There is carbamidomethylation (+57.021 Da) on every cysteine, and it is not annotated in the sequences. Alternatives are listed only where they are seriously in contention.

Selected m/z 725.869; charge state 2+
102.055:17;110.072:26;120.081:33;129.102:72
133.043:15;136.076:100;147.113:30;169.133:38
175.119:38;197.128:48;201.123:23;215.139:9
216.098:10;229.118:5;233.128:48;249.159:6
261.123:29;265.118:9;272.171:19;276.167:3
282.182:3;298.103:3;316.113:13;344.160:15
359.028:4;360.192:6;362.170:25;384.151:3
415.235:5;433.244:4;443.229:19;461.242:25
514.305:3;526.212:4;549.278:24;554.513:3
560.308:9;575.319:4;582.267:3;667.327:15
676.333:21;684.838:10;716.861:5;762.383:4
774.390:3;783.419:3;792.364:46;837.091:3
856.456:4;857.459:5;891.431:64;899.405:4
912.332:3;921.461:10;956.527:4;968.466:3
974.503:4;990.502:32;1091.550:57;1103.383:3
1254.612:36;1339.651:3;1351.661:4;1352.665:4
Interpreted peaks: y1+ +R = 175.12, y2+ +P = 272.17, y5+ +GGY = 549.28, y7+ +NE = 792.36, y8+ +V = 891.43, y9+ +V = 990.50, y10+ +T = 1091.55, y11+ +Y = 1254.61, y12+ +P = 1351.66, y12++ = 676.33, b2+ +VP = 197.13, b3+ +Y = 360.19, b4+ +T = 461.24, b5+ +V = 560.31, y12-H2O++ = 667.33, b4-H2O+ = 443.23, a2+ = 169.13, a4+ = 433.24, p-H2O++ = 716.86, internal TV = 201.12, internal PY-CO = 233.13, internal PY = 261.12, internal YT = 265.12, internal PYT-H2O = 344.16, internal PYT = 362.17, immonium E = 102.06, immonium Y = 136.08, y12+ iso1 = 1352.67
Matches: {"VPYTVVNEGGYPR": "99%"}
Mods: none
Calculated monoisotopic mass: 1449.7252 Da
Explained intensity: 71%
Backbone bonds with an ion: 9 of 12
Neutral mass: 1449.723 Da

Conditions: Digestion was done with trypsin. The mass spectrometer used for acquisition was Q Exactive HF.